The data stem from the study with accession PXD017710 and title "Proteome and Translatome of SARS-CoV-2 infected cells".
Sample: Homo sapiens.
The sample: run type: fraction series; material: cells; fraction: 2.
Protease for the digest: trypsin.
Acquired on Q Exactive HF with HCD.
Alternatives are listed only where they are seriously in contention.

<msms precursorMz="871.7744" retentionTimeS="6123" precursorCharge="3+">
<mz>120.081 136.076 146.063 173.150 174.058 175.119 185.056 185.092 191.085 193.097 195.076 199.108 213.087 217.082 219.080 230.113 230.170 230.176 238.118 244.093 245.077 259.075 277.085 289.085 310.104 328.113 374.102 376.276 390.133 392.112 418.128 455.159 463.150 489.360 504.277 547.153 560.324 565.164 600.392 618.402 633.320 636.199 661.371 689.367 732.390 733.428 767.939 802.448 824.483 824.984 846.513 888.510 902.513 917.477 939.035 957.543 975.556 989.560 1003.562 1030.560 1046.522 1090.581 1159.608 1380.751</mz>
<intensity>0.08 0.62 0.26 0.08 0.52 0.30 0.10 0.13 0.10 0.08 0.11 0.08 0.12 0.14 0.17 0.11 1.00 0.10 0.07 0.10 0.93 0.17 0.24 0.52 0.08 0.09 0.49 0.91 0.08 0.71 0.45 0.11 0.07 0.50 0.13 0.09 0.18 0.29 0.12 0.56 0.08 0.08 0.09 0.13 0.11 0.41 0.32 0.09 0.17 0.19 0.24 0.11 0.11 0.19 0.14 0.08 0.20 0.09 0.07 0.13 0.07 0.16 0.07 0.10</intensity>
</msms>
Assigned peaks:
376.28	y(1) +K[TMT6plex]
489.36	y(2) +L
618.40	y(3) +E
733.43	y(4) +D
846.51	y(5) +L
975.56	y(6) +E
1090.58	y(7) +D
767.94	y(9)(2+) +SK[TMT6plex]
824.48	y(10)(2+) +I
888.51	y(11)(2+) +Q
939.04	y(12)(2+) +T
989.56	y(13)(2+) +T
174.06	b(1) +[Acetyl]-M
289.09	b(2) +D
418.13	b(3) +E
565.16	b(4) +M[Oxidation]
636.20	b(5) +A
600.39	y(3)-H2O
957.54	y(6)-H2O
547.15	b(4)-H2O
146.06	a(1)
390.13	a(3)
191.09	M[Oxidation]A-CO internal
217.08	DE-CO internal
219.08	M[Oxidation]A internal
230.11	TQ internal
245.08	DE internal
259.08	EM[Oxidation]-H2O internal
277.09	EM[Oxidation] internal
374.10	DEM[Oxidation]-H2O internal
392.11	DEM[Oxidation] internal
463.15	DEM[Oxidation]A internal
560.32	SK[TMT6plex]D internal
689.37	SK[TMT6plex]DE internal
230.17	intact tag
824.98	y(10)(2+) iso1
Proposed sequence: [Acetyl]-MDEM[Oxidation]ATTQISK[TMT6plex]DELDELK[TMT6plex] - 99%
Modified residues: acetylation on the N-terminus, oxidation on M4, a TMT 6/10/11-plex tag on K11 and a TMT 6/10/11-plex tag on K18
Molecular formula: C104[13C]8H187N23[15N]2O41S2
Precursor mass error: +1.8 ppm
Explained intensity: 76%
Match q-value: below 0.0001
Protein: Plastin-3 (PLS3, P13797)
Position in protein: 1-18
Taxon: Homo sapiens
Neutral mass: 2612.301 Da